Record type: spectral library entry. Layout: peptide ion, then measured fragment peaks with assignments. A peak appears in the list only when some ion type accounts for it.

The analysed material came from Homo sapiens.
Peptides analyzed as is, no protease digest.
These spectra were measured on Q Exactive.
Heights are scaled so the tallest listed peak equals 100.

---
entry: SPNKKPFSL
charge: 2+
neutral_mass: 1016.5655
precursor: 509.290
peak_list:
  120.08: 2  # F immonium
  132.10: 4  # y1
  157.10: 9  # a2
  184.11: 1  # int. PN-CO
  185.09: 6  # b2
  212.10: 1  # int. PN
  217.13: 2  # int. PF-CO
  219.13: 7  # y2
  243.15: 2  # int. NK
  245.13: 2  # int. PF
  281.12: 1  # b3-H2O
  282.11: 1  # b3-NH3
  340.20: 1  # int. PNK
  371.24: 1  # int. NKK
  408.73: 1  # y7-NH3++
  427.23: 3  # b4
  456.77: 2  # y8-H2O++
  457.26: 2  # y8-NH3++
  463.26: 7  # y4
  555.32: 3  # b5
  591.35: 8  # y5
  719.45: 6  # y6
  771.45: 4  # a7
  781.43: 8  # b7-H2O
  799.45: 23  # b7
  815.48: 1  # y7-H2O
  816.46: 2  # y7-NH3
  833.49: 19  # y7
  868.46: 6  # b8-H2O
  930.53: 35  # y8
  1017.57: 100  # precursor
Estimated confidence: high, 99%

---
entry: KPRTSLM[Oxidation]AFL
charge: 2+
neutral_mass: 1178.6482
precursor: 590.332
peak_list:
  120.08: 15  # F immonium
  132.10: 2  # y1
  191.12: 4  # int. AF-CO
  219.08: 1  # int. M[Oxidation]A
  219.11: 5  # int. AF
  279.17: 13  # y2
  366.15: 1  # int. M[Oxidation]AF
  442.25: 2  # b8-H2O++
  655.42: 2  # a6
  683.42: 8  # b6
  702.36: 2  # int. PRTSLM[Oxidation]
  766.46: 13  # b7-CH4SO
  813.43: 5  # b7-NH3
  830.46: 40  # b7
  837.49: 30  # b8-CH4SO
  873.50: 24  # a8
  884.47: 8  # b8-NH3
  901.49: 100  # b8
  984.57: 27  # b9-CH4SO
  987.56: 3  # y9-CH4SO
  1030.55: 4  # b9-H2O
  1048.57: 46  # b9
  1051.56: 8  # y9
  1179.65: 33  # precursor
Estimated confidence: high, 99%

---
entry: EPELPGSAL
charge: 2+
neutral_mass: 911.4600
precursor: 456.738
peak_list:
  132.10: 100  # y1
  203.14: 42  # y2
  209.09: 22  # b2-H2O
  224.10: 20  # int. PGS-H2O
  227.10: 6  # b2
  242.11: 16  # int. PGS
  313.15: 15  # int. PGSA
  338.13: 77  # b3-H2O
  340.19: 7  # int. PEL
  356.14: 9  # b3
  426.23: 7  # y5-H2O
  441.23: 5  # a4
  444.25: 22  # y5
  451.22: 31  # b4-H2O
  469.23: 23  # b4
  623.30: 5  # b6
  692.33: 14  # b7-H2O
Estimated confidence: high, 99%